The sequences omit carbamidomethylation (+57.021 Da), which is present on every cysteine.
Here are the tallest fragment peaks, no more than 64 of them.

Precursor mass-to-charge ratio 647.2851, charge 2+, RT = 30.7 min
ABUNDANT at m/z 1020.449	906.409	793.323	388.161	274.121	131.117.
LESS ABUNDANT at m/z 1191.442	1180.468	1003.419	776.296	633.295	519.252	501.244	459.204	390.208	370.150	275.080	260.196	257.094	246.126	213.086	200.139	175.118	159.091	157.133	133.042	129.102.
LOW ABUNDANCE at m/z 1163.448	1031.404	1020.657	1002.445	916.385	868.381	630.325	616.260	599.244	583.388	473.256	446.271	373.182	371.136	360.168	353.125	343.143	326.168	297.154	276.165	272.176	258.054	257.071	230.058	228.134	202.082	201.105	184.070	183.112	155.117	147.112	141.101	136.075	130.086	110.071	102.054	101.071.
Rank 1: LCNICNENTR (0.99)
Calculated monoisotopic mass: 1292.5602 Da | Precursor mass error: -3.5 ppm | Share of listed intensity explained: 69% | Bonds covered: 9 of 9 | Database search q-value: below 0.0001 | Precursor neutral mass: 1292.556 Da
Fragment annotation: immonium E (102.054); immonium C(cam) (133.042); y1 (175.118); NI-CO internal (200.139); NI internal (228.134); a2 (246.126); b2 (274.121); CN internal (275.080); y2 (276.165); a3 (360.168); b3-H2O (370.150); b3-NH3 (371.136); y3-NH3 (373.182); b3 (388.161); y3 (390.208); a4 (473.256); b4 (501.244); y4 (519.252); y5-NH3 (616.260); y5 (633.295); y6-NH3 (776.296); y6 (793.323); y7 (906.409); y8-H2O (1002.445); y8-NH3 (1003.419); y8 (1020.449); y9-NH3 (1163.448); y9 (1180.468)

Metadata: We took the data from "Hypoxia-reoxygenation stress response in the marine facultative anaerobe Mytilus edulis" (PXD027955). This one is from Mytilus edulis. Conditions of this sample: material: digestive gland mitochondria; extract: phosphoprotein enrichment; treatment: normoxic control. Proteolytic enzyme: trypsin. Spectra were acquired on Q Exactive.